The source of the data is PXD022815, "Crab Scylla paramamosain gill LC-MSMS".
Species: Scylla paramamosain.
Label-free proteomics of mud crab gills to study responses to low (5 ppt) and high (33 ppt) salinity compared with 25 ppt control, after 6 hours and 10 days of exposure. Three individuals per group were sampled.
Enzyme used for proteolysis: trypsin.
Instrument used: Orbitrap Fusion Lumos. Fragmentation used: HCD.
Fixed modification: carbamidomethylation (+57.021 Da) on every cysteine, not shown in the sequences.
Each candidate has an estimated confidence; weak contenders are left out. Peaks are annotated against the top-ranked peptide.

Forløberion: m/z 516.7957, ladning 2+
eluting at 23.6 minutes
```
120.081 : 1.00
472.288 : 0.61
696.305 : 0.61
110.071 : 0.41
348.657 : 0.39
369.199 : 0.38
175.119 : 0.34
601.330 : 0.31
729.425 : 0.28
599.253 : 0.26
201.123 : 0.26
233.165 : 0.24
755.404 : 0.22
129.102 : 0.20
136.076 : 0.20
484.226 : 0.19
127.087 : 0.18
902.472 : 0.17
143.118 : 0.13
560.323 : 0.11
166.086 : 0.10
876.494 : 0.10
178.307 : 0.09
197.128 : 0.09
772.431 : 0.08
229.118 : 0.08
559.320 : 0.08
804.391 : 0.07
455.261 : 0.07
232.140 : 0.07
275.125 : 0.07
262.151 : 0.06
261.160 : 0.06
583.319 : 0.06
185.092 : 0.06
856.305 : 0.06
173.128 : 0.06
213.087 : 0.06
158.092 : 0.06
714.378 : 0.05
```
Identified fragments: 175.119: y1+ +R; 262.151: y2+ +S; 472.288: y4+ +PI; 601.330: y5+ +E; 772.431: y6+ +K(+43.01); 261.160: b2+ +IF; 158.092: y1-NH3+; 455.261: y4-NH3+; 583.319: y5-H2O+; 755.404: y6-NH3+; 902.472: y7-NH3+; 233.165: a2+; 173.128: int. IS-CO; 201.123: int. IS; 120.081: imm F
Rank 1: IFK(+43.01)EPISR
Probability correct: 90%
PTMs: carbamylation on K3
Chemical formula: C47H77N13O13
Intensity explained: 45%
Bonds covered: 5 of 7